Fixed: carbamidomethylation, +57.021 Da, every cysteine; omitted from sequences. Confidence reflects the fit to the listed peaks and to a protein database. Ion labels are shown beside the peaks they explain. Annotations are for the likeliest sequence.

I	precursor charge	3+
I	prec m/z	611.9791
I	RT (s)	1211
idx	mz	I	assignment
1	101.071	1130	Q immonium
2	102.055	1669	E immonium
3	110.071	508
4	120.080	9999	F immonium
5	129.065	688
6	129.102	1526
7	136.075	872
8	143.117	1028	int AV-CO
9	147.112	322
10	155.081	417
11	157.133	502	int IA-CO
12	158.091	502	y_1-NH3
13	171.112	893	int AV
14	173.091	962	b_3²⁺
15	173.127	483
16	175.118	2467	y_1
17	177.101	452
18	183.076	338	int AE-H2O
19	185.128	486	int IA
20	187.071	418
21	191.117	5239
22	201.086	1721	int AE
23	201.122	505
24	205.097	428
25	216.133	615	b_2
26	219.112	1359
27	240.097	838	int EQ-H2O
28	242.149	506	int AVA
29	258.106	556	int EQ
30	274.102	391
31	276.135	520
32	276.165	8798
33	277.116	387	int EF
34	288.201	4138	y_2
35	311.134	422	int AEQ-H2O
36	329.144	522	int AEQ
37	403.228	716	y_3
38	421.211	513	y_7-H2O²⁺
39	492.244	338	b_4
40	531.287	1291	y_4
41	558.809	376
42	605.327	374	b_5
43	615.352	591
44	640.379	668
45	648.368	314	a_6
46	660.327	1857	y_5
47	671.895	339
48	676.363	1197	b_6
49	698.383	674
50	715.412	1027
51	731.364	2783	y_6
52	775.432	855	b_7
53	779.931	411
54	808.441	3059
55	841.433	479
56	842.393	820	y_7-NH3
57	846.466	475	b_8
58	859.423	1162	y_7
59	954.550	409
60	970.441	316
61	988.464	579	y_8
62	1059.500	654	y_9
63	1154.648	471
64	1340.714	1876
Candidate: SKEFIAVAEQAEQDLR
Confidence in the match: 0.99
Modified residues: none
Elemental formula: C79H128N22O28
Monoisotopic mass: 1832.9268 Da
Precursor error: -6.2 ppm
Bond coverage: 14 of 15
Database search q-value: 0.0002

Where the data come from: Proteins were proteolysed with trypsin. The spectra come from Q Exactive HF, and fragmentation was by HCD.